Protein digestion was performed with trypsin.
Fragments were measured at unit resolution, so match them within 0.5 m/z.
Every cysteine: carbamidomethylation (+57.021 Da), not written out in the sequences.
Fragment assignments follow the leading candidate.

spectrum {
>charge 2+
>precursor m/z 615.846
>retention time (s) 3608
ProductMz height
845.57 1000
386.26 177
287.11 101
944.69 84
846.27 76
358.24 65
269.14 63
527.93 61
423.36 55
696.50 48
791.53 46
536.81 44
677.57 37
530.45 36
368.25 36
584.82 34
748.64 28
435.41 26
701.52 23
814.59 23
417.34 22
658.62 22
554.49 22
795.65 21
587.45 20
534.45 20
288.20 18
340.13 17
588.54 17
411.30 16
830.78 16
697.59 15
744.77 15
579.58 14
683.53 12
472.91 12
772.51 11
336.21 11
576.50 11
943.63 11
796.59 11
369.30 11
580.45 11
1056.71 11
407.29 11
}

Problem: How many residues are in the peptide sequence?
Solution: The peptide is 11 residues long.

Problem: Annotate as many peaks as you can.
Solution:
* 417.34 = y3 +EIR
* 530.45 = y4 +L
* 677.57 = y5 +F
* 748.64 = y6 +A
* 845.57 = y7 +P
* 423.36 = y7^2
* 944.69 = y8 +V
* 587.45 = y10^2 +TQ
* 287.11 = b3 +GTQ
* 386.26 = b4 +V
* 554.49 = b6 +PA
* 701.52 = b7 +F
* 814.59 = b8 +L
* 943.63 = b9 +E
* 1056.71 = b10 +I
* 527.93 = y9-H2O^2
* 269.14 = b3-H2O
* 368.25 = b4-H2O
* 358.24 = a4

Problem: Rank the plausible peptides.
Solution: GTQVPAFLEIR
Estimated confidence: very strong, 99%
Other possibilities: -

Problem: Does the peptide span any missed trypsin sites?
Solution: Missed sites: 0.